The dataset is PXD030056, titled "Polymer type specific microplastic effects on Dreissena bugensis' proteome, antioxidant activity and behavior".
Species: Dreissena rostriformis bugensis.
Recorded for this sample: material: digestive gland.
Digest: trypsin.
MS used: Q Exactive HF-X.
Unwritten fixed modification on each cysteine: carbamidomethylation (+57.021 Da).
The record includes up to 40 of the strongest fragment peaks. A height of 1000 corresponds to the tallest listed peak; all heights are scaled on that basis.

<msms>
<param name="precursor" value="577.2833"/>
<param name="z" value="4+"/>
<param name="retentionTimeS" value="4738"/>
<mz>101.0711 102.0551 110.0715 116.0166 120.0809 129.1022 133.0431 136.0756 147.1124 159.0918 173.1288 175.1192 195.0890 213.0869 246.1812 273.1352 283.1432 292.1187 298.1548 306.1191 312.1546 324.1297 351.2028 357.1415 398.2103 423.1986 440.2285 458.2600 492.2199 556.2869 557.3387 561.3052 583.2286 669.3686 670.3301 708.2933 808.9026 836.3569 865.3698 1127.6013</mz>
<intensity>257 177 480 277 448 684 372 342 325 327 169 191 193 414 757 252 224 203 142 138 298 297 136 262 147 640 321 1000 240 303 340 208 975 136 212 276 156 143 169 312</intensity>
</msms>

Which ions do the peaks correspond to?
imm(E) 102.0551
imm(H) 110.0715
y1-H2O 129.1022
imm(C(cam)) 133.0431
y1 147.1124
imm(W) 159.0918
b2 195.0890
internal-PD 213.0869
y2 246.1812
b5²⁺ 292.1187
b3-H2O 306.1191
internal-VPD 312.1546
b3 324.1297
internal-PGSD 357.1415
b4 423.1986
y4 458.2600
b5 583.2286
b8 865.3698
y11 1127.6013

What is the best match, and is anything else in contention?
HGEVCPANWKPGSDTIVPDVK (very strong, 99%)

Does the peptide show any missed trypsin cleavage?
Zero.